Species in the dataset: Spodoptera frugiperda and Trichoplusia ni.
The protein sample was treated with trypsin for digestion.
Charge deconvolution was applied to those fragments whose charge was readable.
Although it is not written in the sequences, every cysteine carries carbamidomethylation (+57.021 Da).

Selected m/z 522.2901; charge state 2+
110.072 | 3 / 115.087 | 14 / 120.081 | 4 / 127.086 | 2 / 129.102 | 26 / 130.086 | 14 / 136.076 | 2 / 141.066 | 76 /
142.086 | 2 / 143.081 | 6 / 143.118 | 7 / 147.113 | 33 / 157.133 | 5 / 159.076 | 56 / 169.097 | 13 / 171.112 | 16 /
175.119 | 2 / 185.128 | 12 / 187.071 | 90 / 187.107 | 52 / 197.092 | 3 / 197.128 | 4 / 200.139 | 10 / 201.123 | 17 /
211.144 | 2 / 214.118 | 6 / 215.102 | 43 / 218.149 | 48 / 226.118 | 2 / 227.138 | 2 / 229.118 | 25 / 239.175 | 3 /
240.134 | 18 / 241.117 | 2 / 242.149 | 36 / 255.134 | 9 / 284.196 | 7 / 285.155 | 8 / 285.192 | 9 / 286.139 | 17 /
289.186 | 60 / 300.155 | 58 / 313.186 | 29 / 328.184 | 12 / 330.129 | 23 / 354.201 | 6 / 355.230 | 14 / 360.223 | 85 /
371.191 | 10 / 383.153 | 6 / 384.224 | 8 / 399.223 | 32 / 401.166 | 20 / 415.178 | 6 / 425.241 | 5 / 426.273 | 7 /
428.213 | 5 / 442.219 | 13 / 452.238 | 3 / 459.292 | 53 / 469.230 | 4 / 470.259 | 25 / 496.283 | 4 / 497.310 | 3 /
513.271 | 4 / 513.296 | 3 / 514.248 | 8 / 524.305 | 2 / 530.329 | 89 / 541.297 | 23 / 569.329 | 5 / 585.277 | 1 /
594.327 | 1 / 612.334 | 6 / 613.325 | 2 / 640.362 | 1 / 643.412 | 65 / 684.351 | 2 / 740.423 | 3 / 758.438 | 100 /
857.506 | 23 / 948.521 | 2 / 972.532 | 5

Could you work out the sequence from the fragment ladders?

Precursor: m/z 522.2901; charge: 2+; neutral mass: 1042.566 Da.

y-ion series, C-terminus onward, starting at 19.018 (water plus a proton):
y1 147.113: +128.095 = K
y2 218.149: +71.036 = A
y3 289.186: +71.037 = A
y4 360.223: +71.037 = A
y5 459.292: +99.069 = V
y6 530.329: +71.037 = A
y7 643.412: +113.083 = L/I
y8 758.438: +115.026 = D
y9 857.506: +99.068 = V
y10 972.532: +115.026 = D
Gap from the last y ion to MH+: 71.04 = A

We read the b series from the N-terminus, starting from a proton (1.007):
b(n) 187.071: +186.064 = a gap that may be W, or A + D, or E + G (this step gives no order)
b(n) 286.139: +99.068 = V
b(n) 401.166: +115.027 = D
b(n) 514.248: +113.082 = L/I
b(n) 684.351: +170.103 = a gap that may be A + V, or G + L/I (this step gives no order)

This spectrum was matched to ADVDLAVAAAK, which has a computed mass of 1042.566 Da. The ladders do not distinguish L from I.

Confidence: 0.99
Peaks accounted for: int AA-28 at 115.087, y1-18 at 129.102, y1-17 at 130.086, int AA at 143.081, int AV-28 at 143.118, y1 at 147.113, int LA-28 at 157.133, a2 at 159.076, int AV at 171.112, int LA at 185.128, b2 at 187.071, int DV-28 at 187.107, y2-18 at 200.139, y2-17 at 201.123, int AAA at 214.118, int DV at 215.102, y2 at 218.149, int DL at 229.118, int AVA at 242.149, int LAV at 284.196, b3 at 286.139, y3 at 289.186, int DLA at 300.155, int AVAA at 313.186, int VDL at 328.184, int DVD at 330.129, int LAVA at 355.230, y4 at 360.223, b4-18 at 383.153, int VDLA at 399.223, b4 at 401.166, y5 at 459.292, b5 at 514.248, y6 at 530.329, y7 at 643.412, b7 at 684.351, y8-18 at 740.423, y8 at 758.438, y9 at 857.506, y10 at 972.532